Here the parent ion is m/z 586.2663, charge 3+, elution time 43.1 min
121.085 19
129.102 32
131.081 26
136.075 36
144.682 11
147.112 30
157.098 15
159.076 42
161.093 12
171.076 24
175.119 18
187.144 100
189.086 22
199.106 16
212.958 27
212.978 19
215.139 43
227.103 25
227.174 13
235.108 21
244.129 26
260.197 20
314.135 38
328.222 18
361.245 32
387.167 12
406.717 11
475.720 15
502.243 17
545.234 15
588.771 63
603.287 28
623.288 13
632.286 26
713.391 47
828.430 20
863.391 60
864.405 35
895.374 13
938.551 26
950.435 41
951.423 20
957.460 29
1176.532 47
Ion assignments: y1 147.112 | y3 502.243 | y4 603.287 | y7 950.435 | y7^2 475.720 | y9 1176.532 | y9^2 588.771 | y10^2 632.286 | b2 159.076 | y1-H2O 129.102 | y10-H2O^2 623.288 | a2 131.081 | SPE internal 314.135 | Y immonium 136.075
Candidate: TGFSTSPESPYTHW(diox)K
Conf.: 0.90
Mods: dioxidation on W14
Molecular formula: C79H109N19O27
Theoretical neutral mass: 1755.7740 Da
Cleavages seen: 7 of 14
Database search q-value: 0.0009
Species: Bos taurus
Precursor neutral mass: 1755.777 Da
Order not shown by the fragments: T1-G2, F3-T5, P7-E8, S9-Y11, H13-W14

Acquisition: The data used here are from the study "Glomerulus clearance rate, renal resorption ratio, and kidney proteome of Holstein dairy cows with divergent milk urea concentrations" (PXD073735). The origin of the sample is Bos taurus. Sample details: strain: German Holstein; material: kidney cortex and medulla; medium: total mixed ration, 15% crude protein. Protein cleavage by trypsin. Data acquired on Q Exactive HF.